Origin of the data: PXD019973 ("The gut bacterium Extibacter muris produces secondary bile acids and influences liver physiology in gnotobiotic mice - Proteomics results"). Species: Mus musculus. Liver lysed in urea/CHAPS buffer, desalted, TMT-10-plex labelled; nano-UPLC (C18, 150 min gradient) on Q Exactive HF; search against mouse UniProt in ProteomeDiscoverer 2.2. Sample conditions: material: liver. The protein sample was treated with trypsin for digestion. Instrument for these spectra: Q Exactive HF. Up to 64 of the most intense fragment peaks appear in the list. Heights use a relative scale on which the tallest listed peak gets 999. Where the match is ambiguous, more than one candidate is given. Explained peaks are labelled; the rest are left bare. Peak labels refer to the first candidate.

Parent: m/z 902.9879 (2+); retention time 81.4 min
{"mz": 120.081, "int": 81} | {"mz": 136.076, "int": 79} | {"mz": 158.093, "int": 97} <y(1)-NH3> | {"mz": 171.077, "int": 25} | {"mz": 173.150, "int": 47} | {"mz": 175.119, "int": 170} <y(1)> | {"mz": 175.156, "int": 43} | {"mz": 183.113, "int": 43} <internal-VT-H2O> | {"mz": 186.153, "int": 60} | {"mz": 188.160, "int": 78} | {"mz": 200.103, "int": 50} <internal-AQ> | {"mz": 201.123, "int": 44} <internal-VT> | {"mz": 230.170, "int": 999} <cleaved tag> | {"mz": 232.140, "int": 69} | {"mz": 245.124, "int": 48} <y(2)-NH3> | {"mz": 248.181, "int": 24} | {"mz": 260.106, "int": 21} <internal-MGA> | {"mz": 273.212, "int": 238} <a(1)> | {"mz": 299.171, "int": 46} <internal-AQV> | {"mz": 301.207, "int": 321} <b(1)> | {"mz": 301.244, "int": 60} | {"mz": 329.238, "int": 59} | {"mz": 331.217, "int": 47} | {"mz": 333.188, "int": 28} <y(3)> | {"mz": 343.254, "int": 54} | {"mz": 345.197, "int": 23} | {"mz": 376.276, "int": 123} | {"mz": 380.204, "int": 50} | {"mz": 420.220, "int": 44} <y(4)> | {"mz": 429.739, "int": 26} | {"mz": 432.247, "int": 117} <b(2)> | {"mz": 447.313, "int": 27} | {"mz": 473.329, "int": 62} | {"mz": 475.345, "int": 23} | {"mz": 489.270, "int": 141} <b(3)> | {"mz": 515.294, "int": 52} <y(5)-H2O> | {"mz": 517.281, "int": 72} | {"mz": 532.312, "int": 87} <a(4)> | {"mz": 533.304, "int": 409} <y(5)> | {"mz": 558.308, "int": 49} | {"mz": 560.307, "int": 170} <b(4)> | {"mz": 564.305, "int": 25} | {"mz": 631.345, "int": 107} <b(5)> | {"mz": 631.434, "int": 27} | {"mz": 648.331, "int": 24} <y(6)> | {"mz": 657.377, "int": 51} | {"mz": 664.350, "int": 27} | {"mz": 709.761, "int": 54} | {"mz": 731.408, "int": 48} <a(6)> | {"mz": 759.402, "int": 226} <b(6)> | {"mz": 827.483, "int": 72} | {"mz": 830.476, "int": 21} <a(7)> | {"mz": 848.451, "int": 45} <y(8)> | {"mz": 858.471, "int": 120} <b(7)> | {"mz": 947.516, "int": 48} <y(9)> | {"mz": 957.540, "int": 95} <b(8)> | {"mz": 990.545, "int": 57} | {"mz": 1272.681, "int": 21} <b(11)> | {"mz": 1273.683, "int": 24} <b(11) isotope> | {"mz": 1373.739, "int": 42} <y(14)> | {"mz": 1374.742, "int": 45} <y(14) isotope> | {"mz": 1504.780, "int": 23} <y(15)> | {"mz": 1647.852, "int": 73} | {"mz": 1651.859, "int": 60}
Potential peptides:
* [TMT6plex]-AMGAAQVVVTDLSASR (high, 90%)
Modifications: a TMT 6/10/11-plex tag on the N-terminus
Elemental formula: C73[13C]4H134N21[15N]O25S
Calculated monoisotopic mass: 1803.9716 Da
Matched intensity: 71%
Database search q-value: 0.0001
Neutral mass: 1803.961 Da